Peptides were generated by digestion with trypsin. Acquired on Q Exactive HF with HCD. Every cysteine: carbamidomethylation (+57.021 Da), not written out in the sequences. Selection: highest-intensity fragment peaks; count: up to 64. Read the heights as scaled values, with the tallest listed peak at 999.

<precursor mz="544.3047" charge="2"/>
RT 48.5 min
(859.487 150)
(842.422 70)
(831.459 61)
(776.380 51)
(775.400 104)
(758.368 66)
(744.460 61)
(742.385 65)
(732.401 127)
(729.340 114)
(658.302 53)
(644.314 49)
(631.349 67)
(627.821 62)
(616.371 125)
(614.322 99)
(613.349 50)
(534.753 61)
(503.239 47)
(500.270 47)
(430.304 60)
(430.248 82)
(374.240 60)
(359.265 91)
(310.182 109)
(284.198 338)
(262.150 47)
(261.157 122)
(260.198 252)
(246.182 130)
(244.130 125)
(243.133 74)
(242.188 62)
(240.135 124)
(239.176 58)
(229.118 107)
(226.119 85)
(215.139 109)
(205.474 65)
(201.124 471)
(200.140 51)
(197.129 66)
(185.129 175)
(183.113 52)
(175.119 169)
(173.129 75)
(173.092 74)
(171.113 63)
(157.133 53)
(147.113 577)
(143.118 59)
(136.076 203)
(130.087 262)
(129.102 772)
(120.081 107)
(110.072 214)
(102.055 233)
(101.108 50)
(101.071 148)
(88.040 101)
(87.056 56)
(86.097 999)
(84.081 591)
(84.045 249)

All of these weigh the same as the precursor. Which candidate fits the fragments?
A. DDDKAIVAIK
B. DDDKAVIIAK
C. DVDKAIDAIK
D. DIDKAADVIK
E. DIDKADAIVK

DIDKADAIVK, listed as E.

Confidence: confident
Fragment ions:
m/z 84.081: immonium K-NH3
m/z 86.097: immonium L/I
m/z 88.040: a1
m/z 101.108: immonium K
m/z 129.102: y1-H2O
m/z 130.087: y1-NH3
m/z 147.113: y1
m/z 201.124: a2
m/z 229.118: b2
m/z 246.182: y2
m/z 284.198: internal AIV
m/z 359.265: y3
m/z 430.248: y8(2+)
m/z 430.304: y4
m/z 616.371: y6
m/z 658.302: b6
m/z 729.340: b7
m/z 744.460: y7
m/z 842.422: b8
m/z 859.487: y8